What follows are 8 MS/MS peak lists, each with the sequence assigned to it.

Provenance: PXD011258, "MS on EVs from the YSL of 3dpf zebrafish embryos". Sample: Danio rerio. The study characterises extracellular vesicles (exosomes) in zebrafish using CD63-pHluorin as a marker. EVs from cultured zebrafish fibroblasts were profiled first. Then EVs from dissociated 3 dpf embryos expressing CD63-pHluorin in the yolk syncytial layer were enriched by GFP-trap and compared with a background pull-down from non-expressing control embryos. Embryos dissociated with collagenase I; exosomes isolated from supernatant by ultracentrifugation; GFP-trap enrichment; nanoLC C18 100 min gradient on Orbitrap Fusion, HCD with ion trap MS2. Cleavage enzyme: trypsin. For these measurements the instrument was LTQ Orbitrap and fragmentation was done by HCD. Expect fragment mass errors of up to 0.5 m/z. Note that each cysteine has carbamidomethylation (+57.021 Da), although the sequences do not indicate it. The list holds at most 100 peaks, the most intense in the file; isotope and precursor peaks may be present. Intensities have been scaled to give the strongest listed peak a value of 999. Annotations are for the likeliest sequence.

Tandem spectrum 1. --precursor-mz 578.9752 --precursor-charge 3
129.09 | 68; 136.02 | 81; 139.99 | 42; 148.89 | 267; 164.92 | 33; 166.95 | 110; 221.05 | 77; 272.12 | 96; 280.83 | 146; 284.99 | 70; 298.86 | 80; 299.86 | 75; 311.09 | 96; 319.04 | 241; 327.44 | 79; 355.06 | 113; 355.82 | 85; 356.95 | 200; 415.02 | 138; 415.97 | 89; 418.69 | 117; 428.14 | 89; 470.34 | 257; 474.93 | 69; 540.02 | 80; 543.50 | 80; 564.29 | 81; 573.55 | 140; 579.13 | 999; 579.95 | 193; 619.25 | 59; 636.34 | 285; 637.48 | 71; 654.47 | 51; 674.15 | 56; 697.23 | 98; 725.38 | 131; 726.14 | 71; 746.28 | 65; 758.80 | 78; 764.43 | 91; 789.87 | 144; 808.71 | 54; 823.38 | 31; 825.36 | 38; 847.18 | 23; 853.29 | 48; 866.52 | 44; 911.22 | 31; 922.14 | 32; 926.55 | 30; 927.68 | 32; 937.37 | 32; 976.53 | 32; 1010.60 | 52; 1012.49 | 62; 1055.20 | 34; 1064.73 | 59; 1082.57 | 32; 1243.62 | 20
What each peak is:
| m/z | ion |
|---|---|
| 272.12 | y2 |
| 428.14 | y3 |
| 1010.60 | y8 |
| 789.87 | y14 2+ |
| 470.34 | b4 |
| 725.38 | b7 |
| 853.29 | b8 |
| 1082.57 | b10 |
| 129.09 | a1 |
| 418.69 | b8-NH3 2+ or b8-H2O 2+ |
| 636.34 | y5-NH3 or b6-H2O |
Candidate sequences:
#1 RAQNPSAQTQPQRPR - 99%
Modifications: none
Backbone bonds with an ion: 7 of 14
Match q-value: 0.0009
Organism: Danio rerio

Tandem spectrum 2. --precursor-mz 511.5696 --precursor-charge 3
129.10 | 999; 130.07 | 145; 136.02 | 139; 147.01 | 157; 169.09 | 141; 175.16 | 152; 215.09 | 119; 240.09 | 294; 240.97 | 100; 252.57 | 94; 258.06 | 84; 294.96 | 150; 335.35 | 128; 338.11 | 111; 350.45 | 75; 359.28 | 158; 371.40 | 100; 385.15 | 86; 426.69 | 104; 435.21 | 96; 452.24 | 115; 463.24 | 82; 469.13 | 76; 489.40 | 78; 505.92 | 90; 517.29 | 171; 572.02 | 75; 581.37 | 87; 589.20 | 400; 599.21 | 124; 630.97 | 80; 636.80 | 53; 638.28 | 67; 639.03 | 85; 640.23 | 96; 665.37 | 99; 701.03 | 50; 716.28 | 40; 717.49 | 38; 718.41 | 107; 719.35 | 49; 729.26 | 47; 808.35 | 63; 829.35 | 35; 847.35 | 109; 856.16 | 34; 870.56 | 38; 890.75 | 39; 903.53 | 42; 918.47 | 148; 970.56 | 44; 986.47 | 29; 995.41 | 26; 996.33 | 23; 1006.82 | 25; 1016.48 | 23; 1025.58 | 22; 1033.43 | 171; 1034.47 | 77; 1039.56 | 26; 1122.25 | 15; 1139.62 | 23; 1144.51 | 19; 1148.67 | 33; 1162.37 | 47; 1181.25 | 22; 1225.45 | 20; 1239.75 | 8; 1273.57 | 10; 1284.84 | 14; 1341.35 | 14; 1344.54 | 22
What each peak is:
| m/z | ion |
|---|---|
| 175.16 | y1 |
| 338.11 | y2 |
| 452.24 | y3 |
| 589.20 | y4 |
| 718.41 | y5 |
| 847.35 | y6 |
| 918.47 | y7 |
| 1033.43 | y8 |
| 517.29 | y8 2+ |
| 1162.37 | y9 |
| 638.28 | y10 2+ |
| 258.06 | b2 |
| 129.10 | b2 2+ |
| 435.21 | y3-NH3 |
| 829.35 | y6-H2O |
| 1016.48 | y8-NH3 |
| 240.09 | b2-H2O |
| 505.92 | parent-H2O 3+ |
| 136.02 | immonium Y |
| 719.35 | y5 13C |
| 1034.47 | y8 13C |
Candidate sequences:
#1 EKLEDAEEHNYR - 99%
Modifications: none
Backbone bonds with an ion: 10 of 11
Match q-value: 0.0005
Organism: Danio rerio

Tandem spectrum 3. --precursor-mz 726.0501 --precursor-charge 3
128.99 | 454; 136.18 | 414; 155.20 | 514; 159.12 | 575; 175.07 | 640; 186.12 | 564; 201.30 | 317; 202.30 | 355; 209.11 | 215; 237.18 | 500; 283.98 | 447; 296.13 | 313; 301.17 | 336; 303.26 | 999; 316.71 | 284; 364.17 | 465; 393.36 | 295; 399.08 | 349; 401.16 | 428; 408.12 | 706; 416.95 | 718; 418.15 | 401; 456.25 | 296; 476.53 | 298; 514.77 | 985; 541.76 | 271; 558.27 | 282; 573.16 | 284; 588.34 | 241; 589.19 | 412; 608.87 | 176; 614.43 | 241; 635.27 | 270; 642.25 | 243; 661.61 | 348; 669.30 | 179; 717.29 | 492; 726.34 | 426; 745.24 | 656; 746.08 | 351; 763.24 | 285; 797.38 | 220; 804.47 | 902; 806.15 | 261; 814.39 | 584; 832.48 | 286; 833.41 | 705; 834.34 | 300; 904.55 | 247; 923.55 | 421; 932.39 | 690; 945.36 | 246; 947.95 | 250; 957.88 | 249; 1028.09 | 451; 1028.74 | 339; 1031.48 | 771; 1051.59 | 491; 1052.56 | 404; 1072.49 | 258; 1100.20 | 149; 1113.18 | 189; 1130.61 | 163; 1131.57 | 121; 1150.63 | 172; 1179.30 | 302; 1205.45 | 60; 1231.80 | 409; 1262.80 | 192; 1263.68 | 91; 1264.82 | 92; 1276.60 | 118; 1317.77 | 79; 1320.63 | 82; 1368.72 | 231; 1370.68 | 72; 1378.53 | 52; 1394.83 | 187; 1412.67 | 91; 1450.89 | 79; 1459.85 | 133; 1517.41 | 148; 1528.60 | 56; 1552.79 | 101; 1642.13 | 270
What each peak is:
| m/z | ion |
|---|---|
| 175.07 | y1 |
| 303.26 | y3 |
| 588.34 | y6 |
| 717.29 | y7 |
| 804.47 | y8 |
| 932.39 | y9 |
| 1031.48 | y10 |
| 1130.61 | y11 |
| 1231.80 | y12 |
| 237.18 | b2 |
| 316.71 | b6 2+ |
| 745.24 | b7 |
| 832.48 | b8 |
| 416.95 | b8 2+ |
| 945.36 | b9 |
| 573.16 | b11 2+ |
| 1459.85 | b14 |
| 814.39 | b8-H2O |
| 209.11 | a2 |
| 746.08 | b7 13C |
| 1131.57 | y11 13C |
Candidate sequences:
#1 HVPNSPISITVVQSEIGDAGR - 99%
Modifications: none
Backbone bonds with an ion: 13 of 20
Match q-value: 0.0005
Organism: Danio rerio

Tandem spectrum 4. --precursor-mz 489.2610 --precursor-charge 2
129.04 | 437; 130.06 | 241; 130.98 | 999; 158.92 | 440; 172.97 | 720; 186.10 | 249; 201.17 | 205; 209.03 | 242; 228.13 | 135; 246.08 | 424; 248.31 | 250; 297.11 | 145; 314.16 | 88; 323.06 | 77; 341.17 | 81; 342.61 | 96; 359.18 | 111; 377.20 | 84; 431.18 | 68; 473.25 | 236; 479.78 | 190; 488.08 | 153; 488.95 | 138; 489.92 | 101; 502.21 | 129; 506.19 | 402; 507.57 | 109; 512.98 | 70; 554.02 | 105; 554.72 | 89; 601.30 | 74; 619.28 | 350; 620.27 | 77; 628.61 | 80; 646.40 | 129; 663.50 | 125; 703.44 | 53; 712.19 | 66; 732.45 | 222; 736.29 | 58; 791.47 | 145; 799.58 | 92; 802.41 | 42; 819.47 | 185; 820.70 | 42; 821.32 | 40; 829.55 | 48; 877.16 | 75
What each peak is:
| m/z | ion |
|---|---|
| 377.20 | y3 |
| 506.19 | y4 |
| 619.28 | y5 |
| 732.45 | y6 |
| 819.47 | y7 |
| 158.92 | b2 |
| 246.08 | b3 |
| 359.18 | b4 |
| 129.04 | y1-H2O |
| 802.41 | y7-NH3 |
| 228.13 | b3-H2O |
| 341.17 | b4-H2O |
| 712.19 | b7-H2O |
| 130.98 | a2 |
| 620.27 | y5 13C |
Candidate sequences:
#1 SASLIEETK - 99%
Modifications: none
Backbone bonds with an ion: 5 of 8
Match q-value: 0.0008
Organism: Danio rerio

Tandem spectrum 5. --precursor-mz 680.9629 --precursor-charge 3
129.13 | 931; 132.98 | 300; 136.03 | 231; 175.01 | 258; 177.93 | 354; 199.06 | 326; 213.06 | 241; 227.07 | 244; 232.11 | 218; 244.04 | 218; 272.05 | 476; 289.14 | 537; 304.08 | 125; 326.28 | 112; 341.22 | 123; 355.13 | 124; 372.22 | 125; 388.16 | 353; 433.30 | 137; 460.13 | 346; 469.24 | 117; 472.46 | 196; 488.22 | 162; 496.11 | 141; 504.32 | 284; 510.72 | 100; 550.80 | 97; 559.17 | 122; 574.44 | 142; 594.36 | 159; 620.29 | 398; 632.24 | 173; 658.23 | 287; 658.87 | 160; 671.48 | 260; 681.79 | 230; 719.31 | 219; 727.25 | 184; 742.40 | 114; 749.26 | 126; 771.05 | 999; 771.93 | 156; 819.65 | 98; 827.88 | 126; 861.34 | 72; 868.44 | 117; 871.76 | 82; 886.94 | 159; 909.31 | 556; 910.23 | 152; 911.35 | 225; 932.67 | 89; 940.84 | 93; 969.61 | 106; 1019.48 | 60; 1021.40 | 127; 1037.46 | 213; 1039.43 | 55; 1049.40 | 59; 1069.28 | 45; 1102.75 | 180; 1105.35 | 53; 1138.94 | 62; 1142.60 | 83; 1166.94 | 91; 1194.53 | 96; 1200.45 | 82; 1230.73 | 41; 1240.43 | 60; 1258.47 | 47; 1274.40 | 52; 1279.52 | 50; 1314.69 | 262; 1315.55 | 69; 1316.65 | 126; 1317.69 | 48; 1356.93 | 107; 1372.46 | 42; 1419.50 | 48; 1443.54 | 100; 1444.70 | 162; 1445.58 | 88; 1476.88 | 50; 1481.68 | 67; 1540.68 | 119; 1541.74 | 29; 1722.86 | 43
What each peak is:
| m/z | ion |
|---|---|
| 175.01 | y1 |
| 232.11 | y2 |
| 460.13 | y4 |
| 620.29 | y5 |
| 749.26 | y6 |
| 909.31 | y7 |
| 1037.46 | y8 |
| 1200.45 | y9 |
| 658.23 | y11 2+ |
| 1443.54 | y12 |
| 1540.68 | y13 |
| 771.05 | y13 2+ |
| 940.84 | y16 2+ |
| 289.14 | b2 |
| 388.16 | b3 |
| 727.25 | b6 |
| 1019.48 | y8-H2O |
| 1240.43 | y10-NH3 |
| 272.05 | b2-NH3 |
| 132.98 | a1 |
| 136.03 | immonium Y |
| 910.23 | y7 13C |
| 1541.74 | y13 13C |
Candidate sequences:
#1 CQVLPEGGYKCECPMGR - 99%
Modifications: only the fixed ones
Backbone bonds with an ion: 14 of 16
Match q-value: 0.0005
Organism: Danio rerio

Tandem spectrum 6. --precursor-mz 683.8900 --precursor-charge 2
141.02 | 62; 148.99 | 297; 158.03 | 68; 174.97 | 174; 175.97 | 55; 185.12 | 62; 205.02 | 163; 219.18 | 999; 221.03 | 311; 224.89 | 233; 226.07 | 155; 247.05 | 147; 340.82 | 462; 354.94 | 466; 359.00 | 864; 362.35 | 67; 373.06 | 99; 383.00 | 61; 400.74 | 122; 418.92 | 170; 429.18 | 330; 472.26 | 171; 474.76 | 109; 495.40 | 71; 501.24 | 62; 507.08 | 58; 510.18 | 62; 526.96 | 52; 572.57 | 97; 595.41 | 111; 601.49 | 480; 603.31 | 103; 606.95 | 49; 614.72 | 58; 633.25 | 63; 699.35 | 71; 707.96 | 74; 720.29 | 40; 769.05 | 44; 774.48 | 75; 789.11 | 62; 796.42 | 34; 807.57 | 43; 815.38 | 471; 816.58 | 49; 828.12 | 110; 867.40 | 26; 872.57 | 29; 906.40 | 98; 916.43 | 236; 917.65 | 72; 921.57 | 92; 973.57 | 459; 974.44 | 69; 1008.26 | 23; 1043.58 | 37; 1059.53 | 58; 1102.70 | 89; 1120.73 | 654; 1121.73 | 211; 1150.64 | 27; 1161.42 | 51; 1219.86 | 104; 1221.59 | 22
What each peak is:
| m/z | ion |
|---|---|
| 174.97 | y1 |
| 472.26 | y4 |
| 601.49 | y5 |
| 815.38 | y7 |
| 916.43 | y8 |
| 973.57 | y9 |
| 1120.73 | y10 |
| 1219.86 | y11 |
| 247.05 | b2 |
| 158.03 | y1-NH3 |
| 1102.70 | y10-H2O |
| 219.18 | a2 |
| 867.40 | a8 |
| 974.44 | y9 13C |
| 1121.73 | y10 13C |
Candidate sequences:
#1 FVFGTTLEAILR - 99%
Modifications: none
Backbone bonds with an ion: 8 of 11
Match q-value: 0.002
Organism: Danio rerio

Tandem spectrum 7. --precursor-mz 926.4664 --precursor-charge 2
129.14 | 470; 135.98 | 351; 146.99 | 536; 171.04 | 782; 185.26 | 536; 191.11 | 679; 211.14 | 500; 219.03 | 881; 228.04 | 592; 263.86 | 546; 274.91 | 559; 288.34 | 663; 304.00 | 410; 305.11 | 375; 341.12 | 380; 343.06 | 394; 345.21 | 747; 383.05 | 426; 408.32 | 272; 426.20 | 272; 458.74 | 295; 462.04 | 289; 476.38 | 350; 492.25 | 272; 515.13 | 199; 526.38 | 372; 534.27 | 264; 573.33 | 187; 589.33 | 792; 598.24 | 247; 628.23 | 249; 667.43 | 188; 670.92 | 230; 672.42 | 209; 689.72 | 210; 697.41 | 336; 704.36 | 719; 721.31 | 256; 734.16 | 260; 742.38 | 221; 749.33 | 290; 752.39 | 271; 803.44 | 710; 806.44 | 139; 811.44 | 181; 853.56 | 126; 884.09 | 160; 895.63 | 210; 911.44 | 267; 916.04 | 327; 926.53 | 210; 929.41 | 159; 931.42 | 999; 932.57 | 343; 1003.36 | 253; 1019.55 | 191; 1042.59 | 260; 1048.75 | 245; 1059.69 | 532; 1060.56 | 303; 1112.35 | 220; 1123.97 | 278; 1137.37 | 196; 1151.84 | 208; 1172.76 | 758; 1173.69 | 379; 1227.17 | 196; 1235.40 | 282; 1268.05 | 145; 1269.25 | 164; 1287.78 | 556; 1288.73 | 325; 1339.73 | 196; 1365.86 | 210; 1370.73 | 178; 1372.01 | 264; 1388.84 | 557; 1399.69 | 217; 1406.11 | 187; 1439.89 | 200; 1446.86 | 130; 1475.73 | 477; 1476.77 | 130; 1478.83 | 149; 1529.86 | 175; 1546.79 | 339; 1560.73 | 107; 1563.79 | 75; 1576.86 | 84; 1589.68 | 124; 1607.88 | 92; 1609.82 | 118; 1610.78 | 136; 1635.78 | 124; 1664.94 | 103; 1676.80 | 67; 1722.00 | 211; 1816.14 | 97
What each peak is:
| m/z | ion |
|---|---|
| 288.34 | y2 |
| 345.21 | y3 |
| 476.38 | y4 |
| 589.33 | y5 |
| 704.36 | y6 |
| 803.44 | y7 |
| 931.42 | y8 |
| 1059.69 | y9 |
| 1172.76 | y10 |
| 1287.78 | y11 |
| 1388.84 | y12 |
| 1475.73 | y13 |
| 1546.79 | y14 |
| 219.03 | b2 |
| 1042.59 | y9-NH3 |
| 1370.73 | y12-H2O |
| 191.11 | a2 |
| 932.57 | y8 13C |
| 1060.56 | y9 13C |
| 1173.69 | y10 13C |
| 1288.73 | y11 13C |
| 1476.77 | y13 13C |
Candidate sequences:
#1 FASASTDLQQVDLMGIR - 99%
Modifications: none
Backbone bonds with an ion: 14 of 16
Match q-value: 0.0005
Organism: Danio rerio

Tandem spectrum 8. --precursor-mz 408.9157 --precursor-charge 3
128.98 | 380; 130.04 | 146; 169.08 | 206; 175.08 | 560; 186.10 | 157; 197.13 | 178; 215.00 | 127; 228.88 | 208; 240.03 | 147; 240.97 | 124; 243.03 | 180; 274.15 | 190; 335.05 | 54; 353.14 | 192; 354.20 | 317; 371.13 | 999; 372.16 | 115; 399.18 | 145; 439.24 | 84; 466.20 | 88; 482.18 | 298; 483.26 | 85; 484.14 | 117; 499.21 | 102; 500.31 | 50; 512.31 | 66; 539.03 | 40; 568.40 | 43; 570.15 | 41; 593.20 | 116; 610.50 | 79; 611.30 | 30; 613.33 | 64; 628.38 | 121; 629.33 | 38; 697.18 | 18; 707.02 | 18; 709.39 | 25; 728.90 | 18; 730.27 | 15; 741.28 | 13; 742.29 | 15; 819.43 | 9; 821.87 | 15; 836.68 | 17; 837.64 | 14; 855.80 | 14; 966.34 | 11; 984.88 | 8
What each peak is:
| m/z | ion |
|---|---|
| 175.08 | y1 |
| 274.15 | y2 |
| 499.21 | y4 |
| 628.38 | y5 |
| 484.14 | b4 |
| 243.03 | b4 2+ |
| 482.18 | y4-NH3 |
| 466.20 | b4-H2O |
| 709.39 | b6-NH3 |
| 186.10 | b3 2+ or y3 2+ |
| 353.14 | b3-H2O or y3-H2O |
| 354.20 | b3-NH3 or y3-NH3 |
| 371.13 | y3 or b3 |
| 483.26 | y4-NH3 13C |
| 629.33 | y5 13C |
Candidate sequences:
#1 LKELLEQPVR - 99%
Modifications: none
Backbone bonds with an ion: 5 of 9
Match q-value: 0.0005
Organism: Danio rerio